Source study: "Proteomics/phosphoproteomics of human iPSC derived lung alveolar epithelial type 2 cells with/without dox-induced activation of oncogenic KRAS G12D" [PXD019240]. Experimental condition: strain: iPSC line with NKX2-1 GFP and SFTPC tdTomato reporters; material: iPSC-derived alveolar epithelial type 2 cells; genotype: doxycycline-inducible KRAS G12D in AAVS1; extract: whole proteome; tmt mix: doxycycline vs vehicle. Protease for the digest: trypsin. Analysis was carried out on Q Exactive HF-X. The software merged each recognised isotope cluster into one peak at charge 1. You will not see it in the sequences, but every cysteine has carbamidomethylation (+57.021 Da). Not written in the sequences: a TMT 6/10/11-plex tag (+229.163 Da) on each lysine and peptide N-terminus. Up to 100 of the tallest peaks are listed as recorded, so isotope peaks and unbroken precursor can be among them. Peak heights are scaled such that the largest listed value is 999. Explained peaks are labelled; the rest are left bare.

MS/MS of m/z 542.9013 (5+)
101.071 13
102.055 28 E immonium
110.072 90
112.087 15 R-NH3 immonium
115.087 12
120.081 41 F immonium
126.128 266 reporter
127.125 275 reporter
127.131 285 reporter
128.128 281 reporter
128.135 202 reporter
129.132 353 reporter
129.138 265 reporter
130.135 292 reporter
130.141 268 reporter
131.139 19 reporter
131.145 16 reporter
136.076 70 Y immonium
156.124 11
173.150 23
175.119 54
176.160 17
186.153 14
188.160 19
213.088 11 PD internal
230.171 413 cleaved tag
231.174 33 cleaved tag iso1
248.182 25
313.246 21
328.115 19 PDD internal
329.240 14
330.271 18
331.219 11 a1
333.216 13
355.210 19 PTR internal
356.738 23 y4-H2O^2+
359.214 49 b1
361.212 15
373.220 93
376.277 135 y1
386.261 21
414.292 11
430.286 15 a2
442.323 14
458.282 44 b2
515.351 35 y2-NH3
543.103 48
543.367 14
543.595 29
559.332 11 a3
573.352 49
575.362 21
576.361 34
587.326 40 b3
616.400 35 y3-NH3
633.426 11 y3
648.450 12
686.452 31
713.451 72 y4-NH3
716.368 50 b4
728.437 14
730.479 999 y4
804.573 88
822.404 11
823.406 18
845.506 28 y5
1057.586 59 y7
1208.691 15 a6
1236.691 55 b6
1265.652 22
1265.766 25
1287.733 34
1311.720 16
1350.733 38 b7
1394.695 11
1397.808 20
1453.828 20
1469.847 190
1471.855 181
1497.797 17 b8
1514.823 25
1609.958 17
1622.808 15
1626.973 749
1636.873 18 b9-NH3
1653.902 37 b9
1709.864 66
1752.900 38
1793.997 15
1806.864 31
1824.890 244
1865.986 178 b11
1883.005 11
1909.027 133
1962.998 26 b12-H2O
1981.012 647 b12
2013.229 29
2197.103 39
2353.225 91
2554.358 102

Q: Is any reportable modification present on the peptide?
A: No.

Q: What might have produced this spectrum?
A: EVEEYKNFRPDDPTRK 0.99

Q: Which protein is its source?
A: Dynamin-2 (DNM2, P50570), residues 310 to 325.

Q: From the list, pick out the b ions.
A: b1, b2, b3, b4, b6, b7, b8, b9, b11 and b12.

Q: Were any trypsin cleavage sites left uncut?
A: Missed cleavages: 2; C-terminal to K6 and R15.

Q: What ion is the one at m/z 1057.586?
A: That's y7 at m/z 1057.586, in other words the last 7 residues (PDDPTRK), charge 1+.